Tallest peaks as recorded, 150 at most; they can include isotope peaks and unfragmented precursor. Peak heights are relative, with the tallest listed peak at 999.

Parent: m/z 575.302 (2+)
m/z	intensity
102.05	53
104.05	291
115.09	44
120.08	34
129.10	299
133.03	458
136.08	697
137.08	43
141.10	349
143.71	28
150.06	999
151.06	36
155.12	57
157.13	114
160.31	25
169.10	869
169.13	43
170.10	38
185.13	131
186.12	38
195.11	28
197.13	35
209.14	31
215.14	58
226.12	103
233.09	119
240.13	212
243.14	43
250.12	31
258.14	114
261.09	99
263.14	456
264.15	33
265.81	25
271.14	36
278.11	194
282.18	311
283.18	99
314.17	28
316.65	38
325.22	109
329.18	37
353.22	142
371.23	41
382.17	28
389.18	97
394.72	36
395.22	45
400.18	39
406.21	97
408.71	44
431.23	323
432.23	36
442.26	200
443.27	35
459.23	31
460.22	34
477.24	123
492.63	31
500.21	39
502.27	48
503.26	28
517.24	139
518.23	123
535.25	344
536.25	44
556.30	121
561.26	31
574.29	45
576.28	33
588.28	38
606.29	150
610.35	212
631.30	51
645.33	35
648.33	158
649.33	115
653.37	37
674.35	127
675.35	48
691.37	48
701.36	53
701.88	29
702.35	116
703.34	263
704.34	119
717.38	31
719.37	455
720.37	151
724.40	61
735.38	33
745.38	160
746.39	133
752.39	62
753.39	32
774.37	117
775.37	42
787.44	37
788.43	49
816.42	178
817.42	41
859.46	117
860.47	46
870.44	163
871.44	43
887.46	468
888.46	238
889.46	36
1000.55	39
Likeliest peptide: YNKEIAPALM
Confidence: 99%
Theoretical neutral mass: 1148.5900 Da | Share of listed intensity explained: 68% | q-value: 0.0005 | Protein: Large ribosomal subunit protein uL5 (rplE, P12877) | Taxon: Bacillus subtilis | Peptide ends: one end was not made by the enzyme | Residues the ladder does not order: Y1-N2
Assigned peaks:
150.06,y_1
169.10,int. AP
136.08,Y immonium
887.46,b_8
263.14,y_2
719.37,b_6
141.10,int. AP-CO
535.25,b_4
431.23,y_4
282.18,int. IAP
104.05,M immonium
888.46,b_8 iso1
240.13,int. APA
442.26,int. KEIA
278.11,b_2
816.42,b_7
870.44,b_8-NH3
648.33,b_5
720.37,b_6 iso1
353.22,int. IAPA
517.24,b_4-H2O
185.13,int. IA
518.23,b_4-NH3
859.46,a_8
702.35,b_6-NH3
649.33,b_5 iso1
258.14,int. KE
157.13,int. IA-CO
261.09,b_2-NH3
283.18,int. IAP iso1
389.18,b_3-NH3
406.21,b_3
701.36,b_6-H2O
102.05,E immonium
631.30,b_5-NH3
788.43,a_7
502.27,y_5
536.25,b_4 iso1
408.71,b_7²⁺
243.14,int. NK
871.44,b_8-NH3 iso1
137.08,Y immonium iso1
371.23,int. KEI
170.10,int. AP iso1
151.06,y_1 iso1
889.46,b_8 iso2
443.27,int. KEIA iso1
264.15,y_2 iso1
250.12,a_2
314.17,int. EIA

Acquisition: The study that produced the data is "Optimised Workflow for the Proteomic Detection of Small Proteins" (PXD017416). Species sampled: Bacillus subtilis subsp. subtilis str. 168. Experimental condition: strain: 168 trp+; material: cells (intracellular proteins); extract: Lys-C digest; method: Q Exactive, HCD. Frag. method: HCD.